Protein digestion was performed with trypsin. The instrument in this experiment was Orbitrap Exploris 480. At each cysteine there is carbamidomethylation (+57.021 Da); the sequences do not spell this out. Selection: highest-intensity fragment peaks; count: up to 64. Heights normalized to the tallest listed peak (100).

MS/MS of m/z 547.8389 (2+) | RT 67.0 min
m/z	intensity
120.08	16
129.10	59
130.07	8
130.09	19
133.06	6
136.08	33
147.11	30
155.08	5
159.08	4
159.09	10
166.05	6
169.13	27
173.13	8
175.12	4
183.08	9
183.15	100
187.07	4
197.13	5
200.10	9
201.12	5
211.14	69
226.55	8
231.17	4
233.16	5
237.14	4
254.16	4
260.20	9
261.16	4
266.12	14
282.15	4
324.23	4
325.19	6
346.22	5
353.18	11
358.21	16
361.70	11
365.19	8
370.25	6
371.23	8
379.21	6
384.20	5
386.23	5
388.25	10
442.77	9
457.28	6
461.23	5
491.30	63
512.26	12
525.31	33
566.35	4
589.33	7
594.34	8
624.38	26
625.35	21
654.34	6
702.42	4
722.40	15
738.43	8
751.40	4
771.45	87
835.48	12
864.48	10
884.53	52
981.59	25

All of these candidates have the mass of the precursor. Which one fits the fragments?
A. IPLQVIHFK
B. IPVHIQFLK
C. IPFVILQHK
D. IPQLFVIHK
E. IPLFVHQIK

Choose E, IPLFVHQIK.

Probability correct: 99%
Annotation:
- y(1), 147.11
- y(2), 260.20
- y(3), 388.25
- y(4), 525.31
- y(5), 624.38
- y(6), 771.45
- y(6)^2, 386.23
- y(7), 884.53
- y(7)^2, 442.77
- y(8), 981.59
- y(8)^2, 491.30
- b(2), 211.14
- b(3), 324.23
- b(7), 835.48
- y(1)-H2O, 129.10
- y(1)-NH3, 130.09
- y(3)-H2O, 370.25
- y(3)-NH3, 371.23
- a(2), 183.15
- LF-CO internal, 233.16
- VH internal, 237.14
- LF internal, 261.16
- HQ internal, 266.12
- PLF internal, 358.21
- VHQ internal, 365.19
- HQI internal, 379.21
- FVH internal, 384.20
- PLFV internal, 457.28
- FVHQ internal, 512.26
- PLFVH internal, 594.34
- PLFVHQ internal, 722.40
- immonium F, 120.08